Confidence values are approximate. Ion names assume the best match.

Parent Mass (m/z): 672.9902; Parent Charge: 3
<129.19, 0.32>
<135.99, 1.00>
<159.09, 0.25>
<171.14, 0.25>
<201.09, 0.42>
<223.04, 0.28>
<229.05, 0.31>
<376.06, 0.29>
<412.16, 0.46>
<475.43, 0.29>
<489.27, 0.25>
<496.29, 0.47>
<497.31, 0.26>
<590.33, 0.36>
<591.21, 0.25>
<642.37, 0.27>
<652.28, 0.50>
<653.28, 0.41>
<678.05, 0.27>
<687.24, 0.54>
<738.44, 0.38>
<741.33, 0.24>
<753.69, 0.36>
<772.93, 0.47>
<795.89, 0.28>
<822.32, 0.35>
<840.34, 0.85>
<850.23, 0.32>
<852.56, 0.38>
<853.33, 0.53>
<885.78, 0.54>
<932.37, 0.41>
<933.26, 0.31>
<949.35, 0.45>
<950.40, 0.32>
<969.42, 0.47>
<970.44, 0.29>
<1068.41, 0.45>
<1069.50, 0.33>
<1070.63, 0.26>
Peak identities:
immonium Y	135.99
immonium W	159.09
b9(2+)	475.43
y4	496.29
y6	652.28
b7	687.24
y8	840.34
b8	850.23
b17(2+)	885.78
b9	949.35
b9 iso1	950.40
y9	969.42
y9 iso1	970.44
y10	1068.41
y10 iso1	1069.50
Best hit: WGDAGAEYVVESTGVFTTK
Probability correct: 0.90
Modifications: none; Chemical formula: C91H133N21O31; Mass error: +0.6 ppm; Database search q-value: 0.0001; Protein's organism: Xenopus laevis; Neutral mass: 2015.949 Da; Residues whose order the peaks leave open: W1-E7, S12-T13, G14-V15, F16-T17, T18-K19

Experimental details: The sample was obtained from Xenopus laevis. Recorded for this sample: material: egg extract; extract: biotinylated H3.3 N-terminal tail peptide pull-down, streptavidin beads. The peptides result from digestion with trypsin. Spectra were acquired by HCD fragmentation; the instrument was Orbitrap Fusion. MS2 resolution: low (0.5 m/z tolerance).